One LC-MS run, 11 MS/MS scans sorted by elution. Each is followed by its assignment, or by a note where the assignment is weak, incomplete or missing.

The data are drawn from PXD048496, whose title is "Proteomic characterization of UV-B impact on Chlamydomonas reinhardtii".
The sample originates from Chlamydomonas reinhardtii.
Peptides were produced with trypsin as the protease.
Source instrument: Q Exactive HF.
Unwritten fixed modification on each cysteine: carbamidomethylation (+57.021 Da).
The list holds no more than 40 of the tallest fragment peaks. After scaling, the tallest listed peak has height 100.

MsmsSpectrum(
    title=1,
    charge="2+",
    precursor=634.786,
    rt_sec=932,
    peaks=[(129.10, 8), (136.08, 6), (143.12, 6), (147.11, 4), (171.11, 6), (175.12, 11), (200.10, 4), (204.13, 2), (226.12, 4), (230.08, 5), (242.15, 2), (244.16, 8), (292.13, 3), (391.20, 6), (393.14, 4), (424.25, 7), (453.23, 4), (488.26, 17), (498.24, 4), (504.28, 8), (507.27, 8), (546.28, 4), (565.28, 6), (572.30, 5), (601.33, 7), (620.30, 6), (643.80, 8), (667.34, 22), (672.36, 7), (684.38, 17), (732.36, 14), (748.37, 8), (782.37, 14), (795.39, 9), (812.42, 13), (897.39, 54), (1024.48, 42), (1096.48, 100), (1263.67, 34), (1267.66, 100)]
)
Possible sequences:
1. DNYQM(+15.99)LPM(+15.99)PK: good, 90%
Fragment annotation: 129.10 = y1-H2O, 136.08 = Y immonium, 147.11 = y1, 230.08 = b2, 244.16 = y2, 391.20 = y3, 393.14 = b3, 424.25 = y4-CH4SO, 488.26 = y4, 601.33 = y5, 684.38 = y6-CH4SO, 748.37 = y6
Likely interfering peptide: AVAQDDYLSER, charge 2, m/z 633.80; its peaks: 171.11 = b2, 175.12 = y1, 242.15 = b3, 667.34 = y5, 782.37 = y6, 897.39 = y7, 1096.48 = y9

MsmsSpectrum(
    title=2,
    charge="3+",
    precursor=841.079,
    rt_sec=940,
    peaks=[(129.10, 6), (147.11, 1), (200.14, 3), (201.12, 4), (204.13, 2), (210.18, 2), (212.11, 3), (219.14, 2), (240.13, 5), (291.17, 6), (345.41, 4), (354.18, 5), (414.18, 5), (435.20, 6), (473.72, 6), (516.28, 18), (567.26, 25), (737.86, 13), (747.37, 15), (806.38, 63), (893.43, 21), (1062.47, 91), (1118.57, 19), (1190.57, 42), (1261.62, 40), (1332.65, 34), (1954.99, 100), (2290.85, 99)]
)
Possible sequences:
1. DLSHNPAALQAAAAKGEEGSSPQSGK: firm, 99%
Fragment annotation: 129.10 = y1-H2O, 147.11 = y1, 200.14 = internal AK, 201.12 = a2, 204.13 = y2, 212.11 = internal NP, 240.13 = internal PAA, 291.17 = y3, 354.18 = internal NPAA, 435.20 = b4-H2O, 516.28 = y5, 567.26 = b5, 737.86 = y16²⁺, 747.37 = y8, 806.38 = b8, 1062.47 = y11, 1118.57 = b11, 1190.57 = y12, 1261.62 = y13, 1332.65 = y14, 1954.99 = y21

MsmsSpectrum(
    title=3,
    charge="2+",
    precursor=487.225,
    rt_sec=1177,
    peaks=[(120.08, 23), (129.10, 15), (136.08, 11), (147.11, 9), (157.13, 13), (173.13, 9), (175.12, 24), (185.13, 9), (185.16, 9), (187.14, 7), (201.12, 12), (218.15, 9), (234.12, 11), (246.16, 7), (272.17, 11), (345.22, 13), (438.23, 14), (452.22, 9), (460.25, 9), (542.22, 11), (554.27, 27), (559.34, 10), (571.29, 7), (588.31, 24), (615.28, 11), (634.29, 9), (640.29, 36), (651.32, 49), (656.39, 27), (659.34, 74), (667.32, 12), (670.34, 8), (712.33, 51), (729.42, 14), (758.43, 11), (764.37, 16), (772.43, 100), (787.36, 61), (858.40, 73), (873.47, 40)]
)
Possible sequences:
1. NFPYSSMK: good, 90%
Fragment annotation: 120.08 = F immonium, 129.10 = y1-H2O, 136.08 = Y immonium, 147.11 = y1, 234.12 = a2, 452.22 = y4, 615.28 = y5, 712.33 = y6
Likely interfering peptide: VTLAQDLGR, charge 2, m/z 486.78; its peaks: 175.12 = y1, 201.12 = b2, 345.22 = y3, 460.25 = y4, 588.31 = y5, 659.34 = y6, 772.43 = y7

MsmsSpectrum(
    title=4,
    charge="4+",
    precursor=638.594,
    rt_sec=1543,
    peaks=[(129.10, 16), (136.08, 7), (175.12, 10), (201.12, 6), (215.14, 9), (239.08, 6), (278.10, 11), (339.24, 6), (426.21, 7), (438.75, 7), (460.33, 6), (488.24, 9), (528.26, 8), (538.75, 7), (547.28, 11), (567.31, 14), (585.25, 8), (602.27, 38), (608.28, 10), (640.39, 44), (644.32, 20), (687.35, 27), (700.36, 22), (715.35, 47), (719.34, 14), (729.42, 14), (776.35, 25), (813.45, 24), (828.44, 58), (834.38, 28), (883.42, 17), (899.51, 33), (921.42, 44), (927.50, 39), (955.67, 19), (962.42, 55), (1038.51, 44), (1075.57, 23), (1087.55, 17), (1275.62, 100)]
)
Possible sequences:
1. RPTSCLLVLPKPIKGGDGDEAEAK: good, 90%
Fragment annotation: 129.10 = y1-H2O, 201.12 = y2-NH3, 339.24 = internal LPK, 538.75 = y11²⁺, 547.28 = y5, 602.27 = b5, 715.35 = b6, 828.44 = b7

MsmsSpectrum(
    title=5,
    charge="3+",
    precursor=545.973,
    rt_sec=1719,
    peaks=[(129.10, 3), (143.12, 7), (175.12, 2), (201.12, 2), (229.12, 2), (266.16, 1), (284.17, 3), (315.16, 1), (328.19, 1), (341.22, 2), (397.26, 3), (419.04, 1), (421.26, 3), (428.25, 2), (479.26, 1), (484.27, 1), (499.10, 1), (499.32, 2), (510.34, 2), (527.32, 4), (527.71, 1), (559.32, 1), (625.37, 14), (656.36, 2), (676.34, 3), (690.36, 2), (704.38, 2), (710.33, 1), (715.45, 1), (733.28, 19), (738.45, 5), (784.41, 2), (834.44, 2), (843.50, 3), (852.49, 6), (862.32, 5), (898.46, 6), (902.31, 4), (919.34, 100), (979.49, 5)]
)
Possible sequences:
1. AKDLVEQNIDILHK: firm, 99%
Fragment annotation: 129.10 = y1-H2O, 266.16 = y2-H2O, 284.17 = y2, 315.16 = b3, 328.19 = internal DLV, 397.26 = y3, 428.25 = b4, 479.26 = internal DILH, 499.32 = a5, 510.34 = y4, 527.32 = b5, 625.37 = y5, 656.36 = b6, 738.45 = y6, 784.41 = b7, 852.49 = y7, 898.46 = b8

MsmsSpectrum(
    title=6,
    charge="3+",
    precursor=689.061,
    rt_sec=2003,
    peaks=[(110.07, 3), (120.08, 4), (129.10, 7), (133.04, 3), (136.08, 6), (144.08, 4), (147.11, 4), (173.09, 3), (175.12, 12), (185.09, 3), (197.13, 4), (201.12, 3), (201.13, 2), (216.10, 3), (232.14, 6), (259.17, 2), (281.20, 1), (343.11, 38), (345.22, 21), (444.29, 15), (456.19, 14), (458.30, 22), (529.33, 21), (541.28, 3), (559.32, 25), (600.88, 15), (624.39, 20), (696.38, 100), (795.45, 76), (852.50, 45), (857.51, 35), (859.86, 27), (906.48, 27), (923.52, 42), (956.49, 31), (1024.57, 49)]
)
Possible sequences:
1. LSRPGIVEATPSSGAIAPLTK: good, 90%
Fragment annotation: 129.10 = y1-H2O, 147.11 = y1, 173.09 = internal AT, 185.09 = internal PS, 201.12 = b2, 216.10 = internal SGA, 458.30 = y4, 529.33 = y5, 624.39 = b6, 795.45 = b17-H2O²⁺, 852.50 = b8, 857.51 = y9, 923.52 = b9, 1024.57 = b10

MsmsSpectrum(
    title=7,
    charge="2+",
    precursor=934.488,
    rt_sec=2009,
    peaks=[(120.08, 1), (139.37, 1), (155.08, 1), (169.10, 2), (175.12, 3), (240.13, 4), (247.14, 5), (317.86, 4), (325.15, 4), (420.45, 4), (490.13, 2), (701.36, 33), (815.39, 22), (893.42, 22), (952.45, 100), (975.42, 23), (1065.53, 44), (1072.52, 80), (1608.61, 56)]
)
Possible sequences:
1. VFVTNEIIHNPEVNSR: good, 90%
Fragment annotation: 120.08 = F immonium, 175.12 = y1, 247.14 = b2, 701.36 = y6, 815.39 = y7, 952.45 = y8, 1065.53 = y9

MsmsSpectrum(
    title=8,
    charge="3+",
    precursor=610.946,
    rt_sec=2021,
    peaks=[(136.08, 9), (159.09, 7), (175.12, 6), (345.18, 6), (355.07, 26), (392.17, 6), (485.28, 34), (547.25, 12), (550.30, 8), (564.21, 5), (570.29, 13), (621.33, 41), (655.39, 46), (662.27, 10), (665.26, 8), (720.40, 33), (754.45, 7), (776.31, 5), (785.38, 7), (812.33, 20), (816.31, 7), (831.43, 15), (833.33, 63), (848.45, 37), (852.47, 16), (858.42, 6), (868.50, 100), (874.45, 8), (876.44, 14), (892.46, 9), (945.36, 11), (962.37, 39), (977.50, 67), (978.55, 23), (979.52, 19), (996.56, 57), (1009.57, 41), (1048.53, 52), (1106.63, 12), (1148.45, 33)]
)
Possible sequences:
1. GEQAALIWEGNDENER: firm, 99%
Fragment annotation: 159.09 = W immonium, 175.12 = y1, 547.25 = y4, 570.29 = b6, 662.27 = y5, 776.31 = y6, 816.31 = y7-NH3, 833.33 = y7, 945.36 = y8-NH3, 962.37 = y8, 1148.45 = y9
Likely interfering peptide: TAAEQVAEFVR, charge 2, m/z 610.82; its peaks: 550.30 = y4, 621.33 = y5, 720.40 = y6, 848.45 = y7, 977.50 = y8, 1048.53 = y9

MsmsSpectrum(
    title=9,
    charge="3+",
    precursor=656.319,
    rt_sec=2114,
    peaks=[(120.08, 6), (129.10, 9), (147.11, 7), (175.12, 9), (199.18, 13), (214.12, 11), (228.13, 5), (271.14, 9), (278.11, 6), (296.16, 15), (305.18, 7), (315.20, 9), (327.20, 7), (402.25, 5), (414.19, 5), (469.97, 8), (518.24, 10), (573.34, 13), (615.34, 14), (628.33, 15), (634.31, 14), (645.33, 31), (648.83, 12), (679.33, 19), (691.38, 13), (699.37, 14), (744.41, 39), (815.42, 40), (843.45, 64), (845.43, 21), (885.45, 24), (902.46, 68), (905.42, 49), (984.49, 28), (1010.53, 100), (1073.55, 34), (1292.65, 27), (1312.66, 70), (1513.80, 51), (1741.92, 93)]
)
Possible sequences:
1. VNIVINYDMPESDDKSK: good, 90%
Fragment annotation: 129.10 = y1-H2O, 147.11 = y1, 214.12 = b2, 327.20 = b3, 679.33 = y6, 905.42 = y8

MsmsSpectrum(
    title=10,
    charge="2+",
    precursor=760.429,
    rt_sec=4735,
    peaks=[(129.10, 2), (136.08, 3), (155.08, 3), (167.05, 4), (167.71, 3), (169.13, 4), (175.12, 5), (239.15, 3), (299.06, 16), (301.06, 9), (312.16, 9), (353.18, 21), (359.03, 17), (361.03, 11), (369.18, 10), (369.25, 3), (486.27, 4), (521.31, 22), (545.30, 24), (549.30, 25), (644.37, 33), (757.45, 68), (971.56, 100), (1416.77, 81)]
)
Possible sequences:
1. (-17.03)-QLAGPVDVLVATPTR: good, 90%
Fragment annotation: 155.08 = internal GP, 175.12 = y1, 312.16 = internal PVD, 353.18 = b4, 486.27 = y9²⁺, 521.31 = a6, 545.30 = y5, 549.30 = b6, 644.37 = y6, 757.45 = y7, 971.56 = y9

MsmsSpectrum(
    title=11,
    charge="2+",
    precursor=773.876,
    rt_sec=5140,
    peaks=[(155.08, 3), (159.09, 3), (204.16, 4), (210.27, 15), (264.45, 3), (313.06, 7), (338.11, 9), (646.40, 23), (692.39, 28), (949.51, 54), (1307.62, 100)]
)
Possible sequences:
1. AAPGGEDWAFLWAR: tentative, 60%
Fragment annotation: 155.08 = internal PG, 159.09 = W immonium, 692.39 = y5, 949.51 = y7, 1307.62 = y11